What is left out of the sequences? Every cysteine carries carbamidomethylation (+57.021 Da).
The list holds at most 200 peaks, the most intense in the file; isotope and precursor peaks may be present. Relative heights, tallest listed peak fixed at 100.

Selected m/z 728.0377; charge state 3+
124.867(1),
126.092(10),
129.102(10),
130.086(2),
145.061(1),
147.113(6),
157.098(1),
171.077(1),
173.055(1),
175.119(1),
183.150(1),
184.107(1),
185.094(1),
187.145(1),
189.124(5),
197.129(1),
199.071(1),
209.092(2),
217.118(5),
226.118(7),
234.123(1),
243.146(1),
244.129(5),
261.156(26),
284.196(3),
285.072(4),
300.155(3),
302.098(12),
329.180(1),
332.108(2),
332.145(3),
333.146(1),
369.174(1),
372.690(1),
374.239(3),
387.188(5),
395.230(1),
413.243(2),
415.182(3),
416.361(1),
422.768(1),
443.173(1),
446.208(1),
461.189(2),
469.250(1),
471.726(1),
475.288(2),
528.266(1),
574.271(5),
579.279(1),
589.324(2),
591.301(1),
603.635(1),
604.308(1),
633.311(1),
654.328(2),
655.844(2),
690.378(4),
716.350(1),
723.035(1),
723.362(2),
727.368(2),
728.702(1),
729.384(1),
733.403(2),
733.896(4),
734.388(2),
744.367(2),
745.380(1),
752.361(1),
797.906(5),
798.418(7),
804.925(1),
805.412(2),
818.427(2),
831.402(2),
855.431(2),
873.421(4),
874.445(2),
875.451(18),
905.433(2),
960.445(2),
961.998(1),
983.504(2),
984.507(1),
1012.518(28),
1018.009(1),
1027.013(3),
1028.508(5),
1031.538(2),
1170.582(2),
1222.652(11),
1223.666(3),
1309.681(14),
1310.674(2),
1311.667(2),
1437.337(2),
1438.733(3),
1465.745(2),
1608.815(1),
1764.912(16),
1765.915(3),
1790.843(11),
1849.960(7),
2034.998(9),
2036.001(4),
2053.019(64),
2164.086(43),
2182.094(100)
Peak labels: 129.102 (y1-H2O+), 130.086 (y1-NH3+), 147.113 (y1+), 243.146 (y2-H2O+), 244.129 (y2-NH3+), 261.156 (y2+), 329.180 (internal-NTI), 372.690 (b7++), 374.239 (y3+), 471.726 (b9-H2O++), 475.288 (y4+), 589.324 (y5+), 654.328 (b12++), 818.427 (y7+), 855.431 (b8-H2O+), 873.421 (b8+), 875.451 (y8+), 960.445 (b9+), 961.998 (y17++), 1012.518 (y9+), 1170.582 (b11+), 1222.652 (y11+), 1223.666 (y11+ 13C), 1309.681 (y12+), 1310.674 (y12+ 13C), 1311.667 (y12+ 13C2), 1438.733 (y13+), 1465.745 (b14+), 1790.843 (b17-H2O+), 2182.094 (precursor+)
Matches:
* ATSNEIKESPLHGTQNTINK (0.90)
Modifications: none
Formula: C91H152N28O34
Explained intensity: 47%
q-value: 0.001
Protein: Avidin (AVD, P02701)
Location: 63-82
Organism: Gallus gallus
Observed mass: 2181.091 Da
Termini: one end was not made by the enzyme
Stretches of unproven order: A1-S3, N4-K7, P10-L11

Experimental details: The study's record names Homo sapiens and Mus musculus. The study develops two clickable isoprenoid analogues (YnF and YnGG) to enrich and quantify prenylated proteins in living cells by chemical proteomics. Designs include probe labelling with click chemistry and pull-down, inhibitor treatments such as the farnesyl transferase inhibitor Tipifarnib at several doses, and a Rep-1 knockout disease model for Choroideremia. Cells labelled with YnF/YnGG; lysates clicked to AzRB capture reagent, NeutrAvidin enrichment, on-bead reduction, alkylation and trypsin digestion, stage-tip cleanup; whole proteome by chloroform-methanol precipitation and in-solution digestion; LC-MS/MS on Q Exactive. Protease: trypsin. Measured on Q Exactive.